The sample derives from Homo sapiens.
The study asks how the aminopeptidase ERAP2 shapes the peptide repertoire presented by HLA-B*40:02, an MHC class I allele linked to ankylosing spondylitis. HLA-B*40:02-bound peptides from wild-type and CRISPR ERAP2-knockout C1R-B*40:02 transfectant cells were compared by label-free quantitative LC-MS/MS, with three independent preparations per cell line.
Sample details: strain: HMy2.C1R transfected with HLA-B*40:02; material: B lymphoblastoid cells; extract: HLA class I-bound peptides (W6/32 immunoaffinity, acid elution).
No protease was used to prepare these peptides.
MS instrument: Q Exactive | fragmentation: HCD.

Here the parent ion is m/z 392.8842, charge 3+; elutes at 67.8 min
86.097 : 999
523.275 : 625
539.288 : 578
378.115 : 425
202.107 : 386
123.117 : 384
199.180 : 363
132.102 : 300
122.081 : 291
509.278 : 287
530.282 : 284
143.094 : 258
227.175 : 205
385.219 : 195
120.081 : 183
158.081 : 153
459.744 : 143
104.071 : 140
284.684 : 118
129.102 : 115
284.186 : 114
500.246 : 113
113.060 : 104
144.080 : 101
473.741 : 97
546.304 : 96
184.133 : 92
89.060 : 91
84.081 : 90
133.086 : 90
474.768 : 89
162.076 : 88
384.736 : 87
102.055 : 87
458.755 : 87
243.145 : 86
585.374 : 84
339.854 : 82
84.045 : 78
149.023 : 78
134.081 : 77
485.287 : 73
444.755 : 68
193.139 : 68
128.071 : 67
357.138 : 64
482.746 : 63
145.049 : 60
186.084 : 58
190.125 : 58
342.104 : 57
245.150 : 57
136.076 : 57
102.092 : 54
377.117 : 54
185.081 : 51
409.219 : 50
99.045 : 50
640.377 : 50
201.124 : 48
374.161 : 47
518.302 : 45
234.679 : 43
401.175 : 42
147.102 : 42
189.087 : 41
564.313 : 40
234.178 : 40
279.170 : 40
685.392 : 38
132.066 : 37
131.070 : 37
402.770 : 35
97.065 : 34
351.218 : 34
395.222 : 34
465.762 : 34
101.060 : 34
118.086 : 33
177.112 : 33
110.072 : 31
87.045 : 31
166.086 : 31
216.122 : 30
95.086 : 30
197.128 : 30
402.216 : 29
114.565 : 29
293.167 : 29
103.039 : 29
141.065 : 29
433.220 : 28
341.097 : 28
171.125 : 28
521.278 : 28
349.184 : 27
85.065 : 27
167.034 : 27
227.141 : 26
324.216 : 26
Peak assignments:
y1	132.102
y4	564.313
y7++	474.768
y8++	539.288
b3	385.219
b4	500.246
b7++	458.755
b8++	523.275
y4-H2O	546.304
y7-H2O++	465.762
y8-H2O++	530.282
a2	201.124
internal RFE	433.220
imm(E-H2O)	84.045
imm(L/I)	86.097
imm(E)	102.055
imm(F)	120.081
ID: VERDIRFEL (prob. 99%)
PTMs: none
Bond coverage: 7 of 8
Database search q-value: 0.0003
Precursor neutral mass: 1175.631 Da
Residues the ladder does not order: R6-F7